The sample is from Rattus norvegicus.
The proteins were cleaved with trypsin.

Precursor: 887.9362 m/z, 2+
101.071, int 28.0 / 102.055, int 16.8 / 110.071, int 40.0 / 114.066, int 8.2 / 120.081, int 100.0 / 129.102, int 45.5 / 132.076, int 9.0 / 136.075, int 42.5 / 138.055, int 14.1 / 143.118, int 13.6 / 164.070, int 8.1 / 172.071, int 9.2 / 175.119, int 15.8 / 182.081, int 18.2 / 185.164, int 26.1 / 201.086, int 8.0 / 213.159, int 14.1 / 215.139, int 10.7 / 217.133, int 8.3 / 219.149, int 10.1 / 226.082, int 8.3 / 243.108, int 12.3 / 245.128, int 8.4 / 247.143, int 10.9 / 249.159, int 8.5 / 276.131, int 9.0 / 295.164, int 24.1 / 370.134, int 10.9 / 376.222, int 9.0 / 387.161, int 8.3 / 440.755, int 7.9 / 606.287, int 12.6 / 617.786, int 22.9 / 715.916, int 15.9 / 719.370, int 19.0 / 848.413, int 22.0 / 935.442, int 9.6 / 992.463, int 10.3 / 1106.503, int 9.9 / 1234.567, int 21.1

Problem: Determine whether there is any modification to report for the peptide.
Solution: No modifications to list.

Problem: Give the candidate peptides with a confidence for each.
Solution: KYNAELESGNQFVLY
Certainty: 99%
Not ruled out: nothing close

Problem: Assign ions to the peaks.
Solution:
101.071  Q immonium
102.055  E immonium
120.081  F immonium
136.075  Y immonium
164.070  y1-H2O
172.071  int. GN
182.081  y1
185.164  int. VL-CO
201.086  int. AE
213.159  int. VL
219.149  int. FV-CO
243.108  int. NQ
247.143  int. FV
276.131  int. QF
295.164  y2
376.222  y3-H2O
387.161  int. SGNQ
606.287  b5
617.786  b11^2
719.370  b6
848.413  b7
935.442  b8
992.463  b9
1106.503  b10
1234.567  b11

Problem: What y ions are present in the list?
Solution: y1 and y2.